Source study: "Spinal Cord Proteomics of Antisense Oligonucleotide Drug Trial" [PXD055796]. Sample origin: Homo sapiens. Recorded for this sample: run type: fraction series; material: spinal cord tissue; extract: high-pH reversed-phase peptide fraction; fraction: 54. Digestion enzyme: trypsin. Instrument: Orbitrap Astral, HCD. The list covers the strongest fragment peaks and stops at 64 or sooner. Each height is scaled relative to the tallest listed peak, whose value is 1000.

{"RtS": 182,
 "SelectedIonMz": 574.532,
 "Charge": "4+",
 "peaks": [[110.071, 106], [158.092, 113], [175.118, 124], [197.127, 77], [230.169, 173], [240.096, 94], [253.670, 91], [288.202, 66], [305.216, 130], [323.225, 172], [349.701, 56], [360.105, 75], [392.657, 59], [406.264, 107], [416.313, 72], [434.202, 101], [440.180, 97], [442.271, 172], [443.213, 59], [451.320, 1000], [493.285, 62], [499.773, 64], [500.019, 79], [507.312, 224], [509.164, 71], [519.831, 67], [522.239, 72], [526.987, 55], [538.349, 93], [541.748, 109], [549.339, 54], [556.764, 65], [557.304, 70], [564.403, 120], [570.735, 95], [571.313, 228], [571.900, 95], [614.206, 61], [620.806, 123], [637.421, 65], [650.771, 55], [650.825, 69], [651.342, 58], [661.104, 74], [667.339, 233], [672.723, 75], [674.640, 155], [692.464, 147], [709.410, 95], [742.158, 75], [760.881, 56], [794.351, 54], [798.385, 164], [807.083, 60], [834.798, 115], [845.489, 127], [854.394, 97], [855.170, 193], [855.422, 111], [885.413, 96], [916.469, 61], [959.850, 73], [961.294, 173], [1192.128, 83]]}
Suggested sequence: (+304.21)-TTC(+57.02)MSSQGSDDEQIK(+304.21)
Confidence: secure
PTMs: a TMTpro tag on the N-terminus, carbamidomethylation on C3 and a TMTpro tag on K15; Molecular formula: C80[13C]14H157N21[15N]4O36S2; Bond coverage: 8 of 14; Protein: Septin-10 (SEPTIN10, Q9P0V9); Residues: 20-34; Order not shown by the fragments: S6-E12
Labelled peaks:
- intact tag, 305.22
- int(DDE), 360.11
- b1, 406.26
- y1, 451.32
- b2, 507.31
- y2, 564.40
- b3, 667.34
- y3, 692.46
- b4, 798.39
- b5, 885.41